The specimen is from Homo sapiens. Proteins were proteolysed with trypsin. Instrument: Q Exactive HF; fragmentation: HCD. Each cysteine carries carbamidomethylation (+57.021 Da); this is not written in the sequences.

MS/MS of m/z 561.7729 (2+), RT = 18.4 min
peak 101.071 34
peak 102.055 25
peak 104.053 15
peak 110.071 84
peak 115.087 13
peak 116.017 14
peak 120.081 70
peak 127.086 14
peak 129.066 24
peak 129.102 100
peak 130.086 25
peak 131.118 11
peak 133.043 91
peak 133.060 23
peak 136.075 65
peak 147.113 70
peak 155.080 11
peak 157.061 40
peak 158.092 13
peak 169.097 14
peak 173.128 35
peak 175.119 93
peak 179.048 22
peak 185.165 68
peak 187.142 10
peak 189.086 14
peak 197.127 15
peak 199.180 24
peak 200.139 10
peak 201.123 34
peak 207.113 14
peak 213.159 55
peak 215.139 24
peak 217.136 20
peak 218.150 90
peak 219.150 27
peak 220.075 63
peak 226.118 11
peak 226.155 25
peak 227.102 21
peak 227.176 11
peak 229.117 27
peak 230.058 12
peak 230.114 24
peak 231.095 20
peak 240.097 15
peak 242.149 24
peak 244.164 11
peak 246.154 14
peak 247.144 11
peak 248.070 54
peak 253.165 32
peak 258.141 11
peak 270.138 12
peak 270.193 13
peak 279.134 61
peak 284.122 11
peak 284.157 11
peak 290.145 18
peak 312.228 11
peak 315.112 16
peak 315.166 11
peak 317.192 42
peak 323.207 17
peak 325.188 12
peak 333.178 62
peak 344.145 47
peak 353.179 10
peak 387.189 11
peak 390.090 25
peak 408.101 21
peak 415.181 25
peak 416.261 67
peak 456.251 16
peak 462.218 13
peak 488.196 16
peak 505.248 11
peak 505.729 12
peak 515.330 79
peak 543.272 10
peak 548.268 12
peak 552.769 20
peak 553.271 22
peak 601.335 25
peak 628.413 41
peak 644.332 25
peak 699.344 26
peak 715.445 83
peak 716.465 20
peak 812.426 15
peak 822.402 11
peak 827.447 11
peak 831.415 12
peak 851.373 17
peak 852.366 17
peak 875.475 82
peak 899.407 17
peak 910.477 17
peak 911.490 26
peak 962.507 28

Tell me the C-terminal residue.
Arginine (R)

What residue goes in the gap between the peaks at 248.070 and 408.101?
Taking the difference yields 160.031, in agreement with cysteine (C) with carbamidomethylation, residue mass 160.031.

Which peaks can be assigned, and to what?
175.119 is y1 +R, 246.154 is y2 +A, 317.192 is y3 +A, 416.261 is y4 +V, 515.330 is y5 +V, 628.413 is y6 +L, 715.445 is y7 +S, 875.475 is y8 +C, 962.507 is y9 +S, 248.070 is b2 +CS, 408.101 is b3 +C, 158.092 is y1-NH3, 230.058 is b2-H2O, 390.090 is b3-H2O, 133.043 is a1, 220.075 is a2, 552.769 is precursor-H2O 2+, 242.149 is internal-VAA, 312.228 is internal-LVV, 553.271 is precursor-H2O 2+ 13C

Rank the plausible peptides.
CSCSLVVAAR (99%)

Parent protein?
General transcription factor 3C polypeptide 4 (GTF3C4, Q9UKN8), residues 386 to 395.

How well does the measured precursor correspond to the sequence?
Error in ppm: -0.8 (calculated m/z 561.7734).